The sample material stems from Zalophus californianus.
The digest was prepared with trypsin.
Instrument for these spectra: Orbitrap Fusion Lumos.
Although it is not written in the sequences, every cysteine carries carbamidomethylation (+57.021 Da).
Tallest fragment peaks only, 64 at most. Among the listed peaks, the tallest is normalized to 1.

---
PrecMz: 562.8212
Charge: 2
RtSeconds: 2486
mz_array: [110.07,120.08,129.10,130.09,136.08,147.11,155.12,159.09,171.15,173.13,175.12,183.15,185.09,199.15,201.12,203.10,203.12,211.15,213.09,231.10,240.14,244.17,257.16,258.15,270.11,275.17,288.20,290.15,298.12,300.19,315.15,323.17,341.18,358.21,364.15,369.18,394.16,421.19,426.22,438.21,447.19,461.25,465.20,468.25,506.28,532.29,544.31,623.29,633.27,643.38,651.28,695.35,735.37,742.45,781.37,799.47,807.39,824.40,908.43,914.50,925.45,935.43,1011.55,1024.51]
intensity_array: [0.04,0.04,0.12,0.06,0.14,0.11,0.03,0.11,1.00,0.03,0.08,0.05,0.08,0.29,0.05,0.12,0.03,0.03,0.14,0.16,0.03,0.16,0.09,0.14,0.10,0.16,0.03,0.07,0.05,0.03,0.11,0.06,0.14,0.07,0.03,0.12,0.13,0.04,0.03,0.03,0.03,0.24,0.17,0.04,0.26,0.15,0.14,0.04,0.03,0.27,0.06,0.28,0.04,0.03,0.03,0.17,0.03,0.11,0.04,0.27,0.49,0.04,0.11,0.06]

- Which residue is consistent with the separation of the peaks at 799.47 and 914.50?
  Gap of 115.03 observed, consistent with residue mass 115.03 for aspartate (D).

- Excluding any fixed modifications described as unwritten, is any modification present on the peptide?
  No, there is none to report.

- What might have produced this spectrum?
  IPDGVVSVNPK (99%)

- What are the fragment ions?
  y(1)-H2O = 129.10, y(1)-NH3 = 130.09, y(1) = 147.11, a(2) = 183.15, b(2) = 211.15, y(2) = 244.17, int PDG = 270.11, y(3)-NH3 = 341.18, y(3) = 358.21, int PDGV = 369.18, int PDGVV = 468.25, y(10)++ = 506.28, y(5) = 544.31, y(6) = 643.38, y(7) = 742.45, y(8) = 799.47, y(9) = 914.50, y(10) = 1011.55
Probable co-eluting peptide: VVTEYAWQK/2 at m/z 562.30, with b(2) = 199.15, y(2) = 275.17, b(3) = 300.19, y(3) = 461.25, y(4) = 532.29, y(5) = 695.35, y(6) = 824.40, y(7) = 925.45, y(8) = 1024.51